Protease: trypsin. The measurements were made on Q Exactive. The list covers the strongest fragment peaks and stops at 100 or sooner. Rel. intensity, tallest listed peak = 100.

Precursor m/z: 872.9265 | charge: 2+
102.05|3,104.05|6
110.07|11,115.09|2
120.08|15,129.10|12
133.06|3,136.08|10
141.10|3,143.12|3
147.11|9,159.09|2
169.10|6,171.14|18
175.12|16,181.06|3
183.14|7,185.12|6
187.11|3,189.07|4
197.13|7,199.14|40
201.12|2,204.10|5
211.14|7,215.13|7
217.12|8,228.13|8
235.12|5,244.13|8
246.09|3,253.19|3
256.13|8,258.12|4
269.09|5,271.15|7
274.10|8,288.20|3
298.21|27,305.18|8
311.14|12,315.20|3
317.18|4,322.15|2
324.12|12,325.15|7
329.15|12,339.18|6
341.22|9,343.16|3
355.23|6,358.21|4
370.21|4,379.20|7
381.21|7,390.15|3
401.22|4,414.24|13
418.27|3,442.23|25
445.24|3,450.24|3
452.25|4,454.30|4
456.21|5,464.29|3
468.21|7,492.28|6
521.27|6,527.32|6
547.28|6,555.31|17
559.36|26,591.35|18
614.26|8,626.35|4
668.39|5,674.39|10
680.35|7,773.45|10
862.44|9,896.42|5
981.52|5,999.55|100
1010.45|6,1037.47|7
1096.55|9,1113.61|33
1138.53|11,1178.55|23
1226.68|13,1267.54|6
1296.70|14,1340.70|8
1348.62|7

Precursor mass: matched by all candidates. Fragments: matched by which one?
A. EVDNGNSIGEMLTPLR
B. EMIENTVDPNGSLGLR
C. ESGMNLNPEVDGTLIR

The answer is C, ESGMNLNPEVDGTLIR.

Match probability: 99%
Fragment annotation: y_1 at 175.12 | y_2 at 288.20 | y_5 at 559.36 | y_6 at 674.39 | y_7 at 773.45 | y_9 at 999.55 | y_11 at 1226.68 | y_12 at 1340.70 | b_3 at 274.10 | y_9-18 at 981.52 | y_10-17 at 1096.55 | b_6-18 at 614.26 | a_1 at 102.05 | int. SGMN at 390.15 | imm(M) at 104.05